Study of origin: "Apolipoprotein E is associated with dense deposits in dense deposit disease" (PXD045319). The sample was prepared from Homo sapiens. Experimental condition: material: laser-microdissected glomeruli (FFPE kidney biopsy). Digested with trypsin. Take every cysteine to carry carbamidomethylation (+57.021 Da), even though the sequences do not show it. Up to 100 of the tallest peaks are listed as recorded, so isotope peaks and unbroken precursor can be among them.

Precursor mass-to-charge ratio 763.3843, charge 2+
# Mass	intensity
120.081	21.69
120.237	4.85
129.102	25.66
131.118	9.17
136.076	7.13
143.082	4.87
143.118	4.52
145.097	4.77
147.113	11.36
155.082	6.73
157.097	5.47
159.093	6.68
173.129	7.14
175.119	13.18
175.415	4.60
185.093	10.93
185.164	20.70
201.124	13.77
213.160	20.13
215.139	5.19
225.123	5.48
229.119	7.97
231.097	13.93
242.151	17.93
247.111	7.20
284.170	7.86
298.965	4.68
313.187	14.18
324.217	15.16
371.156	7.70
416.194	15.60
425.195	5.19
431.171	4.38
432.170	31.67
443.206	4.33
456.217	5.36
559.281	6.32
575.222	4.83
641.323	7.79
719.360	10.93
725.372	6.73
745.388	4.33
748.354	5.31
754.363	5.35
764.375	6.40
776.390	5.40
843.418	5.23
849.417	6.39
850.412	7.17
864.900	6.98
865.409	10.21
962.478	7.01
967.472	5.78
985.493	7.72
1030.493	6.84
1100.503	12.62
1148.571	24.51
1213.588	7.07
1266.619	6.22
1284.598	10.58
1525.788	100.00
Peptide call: LQALDTGWN[Deamidated]ELHK
Chance of being right: 0.90
Lower-ranked matches: none in contention
PTMs: deamidation on N9
Molecular formula: C68H104N18O22
Precursor error: -2.1 ppm
Matched intensity: 22%
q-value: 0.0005
Source protein: Spectrin beta chain, non-erythrocytic 1 (SPTBN1, Q01082)
Protein's organism: Homo sapiens
Measured neutral mass: 1524.754 Da
Residues the ladder does not order: L1-Q2, T6-W8, N9-L11
Identified fragments: 147.113 y1 | 284.170 y2 | 641.323 y5 | 985.493 y8 | 1100.503 y9 | 1213.588 y10 | 1284.598 y11 | 242.151 b2 | 313.187 b3 | 129.102 y1-18 | 967.472 y8-18 | 1266.619 y11-18 | 225.123 b2-17 | 159.093 immonium W